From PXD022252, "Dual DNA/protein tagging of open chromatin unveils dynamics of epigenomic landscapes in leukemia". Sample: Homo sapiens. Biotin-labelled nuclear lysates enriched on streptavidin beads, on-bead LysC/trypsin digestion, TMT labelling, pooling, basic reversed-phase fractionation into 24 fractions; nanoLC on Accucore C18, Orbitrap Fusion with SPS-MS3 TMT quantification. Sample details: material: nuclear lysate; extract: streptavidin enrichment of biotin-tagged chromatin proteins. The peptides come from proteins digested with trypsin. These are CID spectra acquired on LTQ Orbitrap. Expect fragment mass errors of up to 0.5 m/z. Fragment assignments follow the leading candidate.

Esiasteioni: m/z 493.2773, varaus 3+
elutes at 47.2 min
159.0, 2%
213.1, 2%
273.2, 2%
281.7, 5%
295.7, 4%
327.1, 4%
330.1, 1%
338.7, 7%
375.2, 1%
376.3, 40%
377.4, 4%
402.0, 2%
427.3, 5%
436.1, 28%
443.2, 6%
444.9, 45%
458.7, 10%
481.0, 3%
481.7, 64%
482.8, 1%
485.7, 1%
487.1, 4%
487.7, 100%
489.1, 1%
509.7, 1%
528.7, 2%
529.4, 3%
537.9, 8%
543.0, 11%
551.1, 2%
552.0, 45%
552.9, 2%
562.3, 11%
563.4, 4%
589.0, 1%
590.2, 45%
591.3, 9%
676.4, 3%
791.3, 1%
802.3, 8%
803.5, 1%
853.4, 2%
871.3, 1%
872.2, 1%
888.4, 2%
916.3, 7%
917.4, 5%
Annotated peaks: 376.3 (y(1)), 562.3 (y(2)), 281.7 (y(2)^2), 676.4 (y(3)), 338.7 (y(3)^2), 888.4 (y(5)), 444.9 (y(5)^2), 443.2 (b(2)), 590.2 (b(3)), 802.3 (b(5)), 916.3 (b(6)), 458.7 (b(6)^2), 552.0 (b(7)^2), 543.0 (b(7)-18^2), 436.1 (y(5)-17^2 or y(5)-18^2), 159.0 (imm(W)), 377.4 (y(1) isotope), 563.4 (y(2) isotope), 591.3 (b(3) isotope), 803.5 (b(5) isotope), 917.4 (b(6) isotope)
Assignment: [TMT6plex]-NVFPDNWK[TMT6plex]
Certainty: 0.99
Modifications: a TMT 6/10/11-plex tag on the N-terminus and a TMT 6/10/11-plex tag on K8
Elemental formula: C64[13C]8H106N14[15N]2O17
Mass error: -2.0 ppm
Explained intensity: 57%
Cleavages seen: 5 of 7
Protein's organism: Homo sapiens
Precursor neutral mass: 1476.810 Da
Stretches of unproven order: N1-V2, P4-D5